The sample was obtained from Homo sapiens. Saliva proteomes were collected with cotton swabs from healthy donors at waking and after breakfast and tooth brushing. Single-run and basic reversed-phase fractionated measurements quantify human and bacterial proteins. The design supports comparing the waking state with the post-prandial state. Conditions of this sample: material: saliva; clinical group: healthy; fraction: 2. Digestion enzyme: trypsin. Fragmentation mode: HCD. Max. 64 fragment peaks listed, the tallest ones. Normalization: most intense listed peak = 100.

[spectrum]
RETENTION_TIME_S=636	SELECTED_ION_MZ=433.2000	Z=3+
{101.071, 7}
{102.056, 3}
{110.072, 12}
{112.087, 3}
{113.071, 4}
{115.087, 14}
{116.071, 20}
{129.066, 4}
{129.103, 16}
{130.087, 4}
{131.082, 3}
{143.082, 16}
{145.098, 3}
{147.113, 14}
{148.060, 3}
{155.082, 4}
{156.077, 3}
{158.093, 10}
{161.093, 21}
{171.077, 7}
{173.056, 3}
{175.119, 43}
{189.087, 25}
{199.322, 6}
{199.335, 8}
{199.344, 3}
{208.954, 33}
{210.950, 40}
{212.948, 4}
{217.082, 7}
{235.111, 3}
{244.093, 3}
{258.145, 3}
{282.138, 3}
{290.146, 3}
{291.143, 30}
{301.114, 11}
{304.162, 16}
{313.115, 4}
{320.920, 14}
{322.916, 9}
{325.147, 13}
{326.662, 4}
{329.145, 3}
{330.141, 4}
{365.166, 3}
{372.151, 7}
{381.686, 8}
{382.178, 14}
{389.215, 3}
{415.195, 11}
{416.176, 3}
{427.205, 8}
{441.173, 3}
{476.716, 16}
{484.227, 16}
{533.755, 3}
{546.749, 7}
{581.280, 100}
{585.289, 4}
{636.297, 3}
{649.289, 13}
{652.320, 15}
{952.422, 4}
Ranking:
1) STR(+0.98)GDQAPGHDR [fairly confident]
2) STRGDQ(+0.98)APGHDR [doubtful]
The doubt is over which residue is modified.
Error: -1.9 ppm; Bonds covered: 8 of 11; Species: Homo sapiens
Fragment ions, taking the likeliest candidate:
101.071,Q immonium
110.072,H immonium
112.087,R-NH3 immonium
155.082,int PG
158.093,y(1)-NH3
161.093,a(2)
171.077,b(2)-H2O
173.056,int GD
175.119,y(1)
189.087,b(2)
244.093,int DQ
282.138,y(5)-H2O²⁺
290.146,y(2)
291.143,y(5)²⁺
301.114,int GDQ
326.662,y(6)²⁺
329.145,b(3)-NH3
330.141,int R(+0.98)GD
372.151,int GDQA
381.686,y(7)-H2O²⁺
382.178,y(7)-NH3²⁺
427.205,y(3)
476.716,y(9)²⁺
484.227,y(4)
546.749,y(10)-NH3²⁺
581.280,y(5)
652.320,y(6)
952.422,y(9)